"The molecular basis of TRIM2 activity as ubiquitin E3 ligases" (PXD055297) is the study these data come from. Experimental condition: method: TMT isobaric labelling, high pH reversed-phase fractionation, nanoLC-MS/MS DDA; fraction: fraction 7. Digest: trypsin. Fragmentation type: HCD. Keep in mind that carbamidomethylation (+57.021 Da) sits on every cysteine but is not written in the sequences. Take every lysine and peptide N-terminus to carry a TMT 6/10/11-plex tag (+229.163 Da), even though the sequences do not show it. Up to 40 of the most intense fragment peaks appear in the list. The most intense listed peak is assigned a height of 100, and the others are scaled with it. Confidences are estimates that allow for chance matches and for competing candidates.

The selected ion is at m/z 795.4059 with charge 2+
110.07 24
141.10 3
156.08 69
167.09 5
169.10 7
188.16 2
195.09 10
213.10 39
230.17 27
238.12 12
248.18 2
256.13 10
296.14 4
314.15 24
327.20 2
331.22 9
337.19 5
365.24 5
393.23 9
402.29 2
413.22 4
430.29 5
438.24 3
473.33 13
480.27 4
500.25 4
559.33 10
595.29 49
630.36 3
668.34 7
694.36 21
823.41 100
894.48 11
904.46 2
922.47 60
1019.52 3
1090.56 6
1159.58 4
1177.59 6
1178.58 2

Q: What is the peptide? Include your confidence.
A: YSDVEVPASVTGH [99%]

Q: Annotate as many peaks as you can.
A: 823.41 = b5 | 156.08 = y1 | 922.47 = b6 | 595.29 = b3 | 213.10 = y2 | 230.17 = whole tag | 110.07 = imm H | 314.15 = y3 | 694.36 = b4 | 238.12 = int PAS-H2O | 894.48 = a6 | 256.13 = int PAS | 195.09 = y2-H2O | 393.23 = b1 | 169.10 = int PA | 668.34 = y7 | 1090.56 = b8 | 1177.59 = b9 | 365.24 = a1 | 1159.58 = b9-H2O | 296.14 = y3-H2O | 480.27 = b2 | 413.22 = y4 | 500.25 = y5 | 141.10 = int PA-CO | 1019.52 = b7 | 904.46 = b6-H2O

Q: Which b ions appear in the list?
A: b1, b2, b3, b4, b5, b6, b7, b8 and b9.

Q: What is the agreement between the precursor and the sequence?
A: The calculated m/z comes out at 795.4041, for an error of +2.3 ppm.

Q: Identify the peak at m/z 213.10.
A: The peak at m/z 213.10 is y2: the last 2 residues (GH), charge 1+.